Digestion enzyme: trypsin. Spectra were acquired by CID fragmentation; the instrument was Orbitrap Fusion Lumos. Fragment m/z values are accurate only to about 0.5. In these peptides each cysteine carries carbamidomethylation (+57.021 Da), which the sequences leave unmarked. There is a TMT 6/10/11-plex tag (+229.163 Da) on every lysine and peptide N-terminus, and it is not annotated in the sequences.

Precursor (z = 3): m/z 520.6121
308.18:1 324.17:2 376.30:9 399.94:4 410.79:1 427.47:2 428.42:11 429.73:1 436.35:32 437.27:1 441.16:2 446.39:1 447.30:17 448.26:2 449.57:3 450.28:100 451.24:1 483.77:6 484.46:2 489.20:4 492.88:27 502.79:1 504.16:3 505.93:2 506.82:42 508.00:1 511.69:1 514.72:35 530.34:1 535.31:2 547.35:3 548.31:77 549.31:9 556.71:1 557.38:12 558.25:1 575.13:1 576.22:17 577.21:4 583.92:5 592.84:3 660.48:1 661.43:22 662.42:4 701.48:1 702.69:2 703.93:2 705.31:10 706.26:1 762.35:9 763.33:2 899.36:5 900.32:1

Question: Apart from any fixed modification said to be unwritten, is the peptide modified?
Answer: No, there is none to report.

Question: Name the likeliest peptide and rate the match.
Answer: ACDEGHITAK [0.99]

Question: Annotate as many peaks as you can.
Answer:
376.30	y1
399.94	y5++
428.42	y6++
447.30	y2
448.26	y2 isotope
450.28	b6++
483.77	y7-H2O++
492.88	y7++
506.82	b7++
514.72	prec-H2O+++
548.31	y3
549.31	y3 isotope
557.38	b8++
576.22	b3
577.21	b3 isotope
583.92	b9-H2O++
592.84	b9++
661.43	y4
662.42	y4 isotope
705.31	b4
706.26	b4 isotope
762.35	b5
763.33	b5 isotope
899.36	b6
900.32	b6 isotope

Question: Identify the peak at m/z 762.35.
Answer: The annotation at m/z 762.35 is b5, which stands for the first 5 residues (ACDEG), charge 1+.

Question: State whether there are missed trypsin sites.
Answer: It has none.